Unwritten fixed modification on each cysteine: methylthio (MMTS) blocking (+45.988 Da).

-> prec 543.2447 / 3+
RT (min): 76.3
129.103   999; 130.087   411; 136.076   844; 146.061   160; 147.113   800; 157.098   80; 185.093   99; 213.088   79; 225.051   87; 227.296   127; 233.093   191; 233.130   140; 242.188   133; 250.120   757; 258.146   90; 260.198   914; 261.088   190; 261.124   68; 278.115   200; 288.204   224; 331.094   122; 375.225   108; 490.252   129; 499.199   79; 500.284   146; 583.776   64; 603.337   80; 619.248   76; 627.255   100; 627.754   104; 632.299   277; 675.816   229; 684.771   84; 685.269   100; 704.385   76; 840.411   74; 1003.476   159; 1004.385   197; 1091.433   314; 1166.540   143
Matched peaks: -
Possible sequences: no peptide assigned

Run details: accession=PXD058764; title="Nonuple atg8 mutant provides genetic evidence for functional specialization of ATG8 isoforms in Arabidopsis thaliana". The specimen is from Arabidopsis thaliana. Experimental condition: strain: Col-0; material: seedlings, 7-day-old; extract: streptavidin pull-down of biotinylated proteins, on-bead trypsin digest. Protease: trypsin. Recorded with HCD fragmentation (instrument: Orbitrap Exploris 480).